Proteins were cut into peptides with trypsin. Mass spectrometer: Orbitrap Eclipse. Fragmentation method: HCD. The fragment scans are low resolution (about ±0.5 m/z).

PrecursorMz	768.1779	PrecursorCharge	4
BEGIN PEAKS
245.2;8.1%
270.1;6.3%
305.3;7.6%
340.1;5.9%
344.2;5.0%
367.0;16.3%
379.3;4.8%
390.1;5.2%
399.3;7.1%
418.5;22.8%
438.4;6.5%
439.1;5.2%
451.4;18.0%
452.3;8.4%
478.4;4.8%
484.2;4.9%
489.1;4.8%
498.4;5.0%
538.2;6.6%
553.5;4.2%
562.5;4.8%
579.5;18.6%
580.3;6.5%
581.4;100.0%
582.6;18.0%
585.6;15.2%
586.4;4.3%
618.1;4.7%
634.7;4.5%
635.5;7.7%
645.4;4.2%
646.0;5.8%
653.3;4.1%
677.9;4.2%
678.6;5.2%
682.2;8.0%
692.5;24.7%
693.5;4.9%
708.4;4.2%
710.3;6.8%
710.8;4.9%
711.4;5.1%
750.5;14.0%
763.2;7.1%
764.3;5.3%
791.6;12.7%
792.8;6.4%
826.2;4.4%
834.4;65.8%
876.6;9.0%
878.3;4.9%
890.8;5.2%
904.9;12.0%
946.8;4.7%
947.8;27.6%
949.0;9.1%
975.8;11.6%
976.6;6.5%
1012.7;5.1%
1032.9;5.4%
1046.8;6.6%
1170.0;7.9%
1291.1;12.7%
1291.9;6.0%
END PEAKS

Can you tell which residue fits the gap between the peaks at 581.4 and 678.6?
Gap: 97.2 | Match: proline (P) | Residue mass: 97.1

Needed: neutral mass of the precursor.
Take the m/z, subtract 1.00728, multiply what remains by 4, and you get 3068.682 Da.

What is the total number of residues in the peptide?
The peptide is 21 residues long.

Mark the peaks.
- 418.5: b(1)
- 451.4: y(1)
- 553.5: a(2)
- 562.5: y(2)-NH3
- 579.5: y(2)
- 581.4: b(2)
- 582.6: b(2) iso1
- 585.6: y(7)^2+
- 678.6: b(3)
- 692.5: y(3)
- 693.5: y(3) iso1
- 791.6: y(4)
- 792.8: y(4) iso1
- 834.4: y(11)^2+
- 890.8: y(12)^2+
- 904.9: y(5)
- 947.8: b(6)
- 949.0: b(6) iso1
- 1012.7: y(14)^2+
- 1032.9: y(6)
- 1046.8: b(7)
- 1170.0: y(7)

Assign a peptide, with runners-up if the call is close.
(+304.21)-LYPPGDVDEIPDWVHQLVIQK(+304.21) (0.99)

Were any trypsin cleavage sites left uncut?
There are none.

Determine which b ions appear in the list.
b1, b2, b3, b6 and b7.

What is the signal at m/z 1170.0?
The identity of the m/z 1170.0 peak is y(7): the last 7 residues (HQLVIQK), charge 1+.

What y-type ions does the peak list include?
y1, y2, y3, y4, y5, y6, y7, y11, y12 and y14.